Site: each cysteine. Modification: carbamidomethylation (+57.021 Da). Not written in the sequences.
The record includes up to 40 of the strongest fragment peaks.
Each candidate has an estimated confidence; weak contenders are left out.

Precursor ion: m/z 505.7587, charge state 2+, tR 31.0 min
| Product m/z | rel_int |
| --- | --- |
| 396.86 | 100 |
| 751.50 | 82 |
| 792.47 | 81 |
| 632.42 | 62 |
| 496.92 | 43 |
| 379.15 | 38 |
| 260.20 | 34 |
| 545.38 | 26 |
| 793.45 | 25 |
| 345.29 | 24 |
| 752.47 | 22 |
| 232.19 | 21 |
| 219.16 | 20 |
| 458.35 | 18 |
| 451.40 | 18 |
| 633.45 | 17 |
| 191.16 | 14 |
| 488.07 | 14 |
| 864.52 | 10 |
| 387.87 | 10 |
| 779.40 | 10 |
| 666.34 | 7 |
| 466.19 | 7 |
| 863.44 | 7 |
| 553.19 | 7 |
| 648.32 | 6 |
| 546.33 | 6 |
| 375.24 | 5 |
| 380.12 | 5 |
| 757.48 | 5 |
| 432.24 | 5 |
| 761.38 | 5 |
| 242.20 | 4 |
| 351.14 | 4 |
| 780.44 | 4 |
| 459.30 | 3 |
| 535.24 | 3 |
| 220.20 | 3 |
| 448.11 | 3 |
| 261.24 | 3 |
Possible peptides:
  FACSSILGR 99%
Modified residues: only the fixed ones
Chemical formula: C43H71N13O13S
Theoretical neutral mass: 1009.5015 Da
Mass error: +1.3 ppm
Bond coverage: 7 of 8
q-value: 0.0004
Precursor neutral mass: 1009.503 Da
Assignments:
* 191.16 = a_2
* 219.16 = b_2
* 232.19 = y_2
* 345.29 = y_3
* 351.14 = a_3
* 379.15 = b_3
* 380.12 = b_3 iso1
* 387.87 = y_7-H2O 2+
* 396.86 = y_7 2+
* 432.24 = y_8 2+
* 448.11 = b_4-H2O
* 458.35 = y_4
* 459.30 = y_4 iso1
* 466.19 = b_4
* 496.92 = precursor-H2O 2+
* 535.24 = b_5-H2O
* 545.38 = y_5
* 546.33 = y_5 iso1
* 553.19 = b_5
* 632.42 = y_6
* 633.45 = y_6 iso1
* 648.32 = b_6-H2O
* 666.34 = b_6
* 761.38 = b_7-H2O
* 779.40 = b_7
* 780.44 = b_7 iso1
* 792.47 = y_7
* 793.45 = y_7 iso1
* 863.44 = y_8

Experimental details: Experimental condition: run type: standard; material: synthetic tryptic peptide pool. These are CID spectra acquired on Orbitrap Fusion ETD. MS2 resolution: low (0.5 m/z tolerance). Material: synthetic peptides.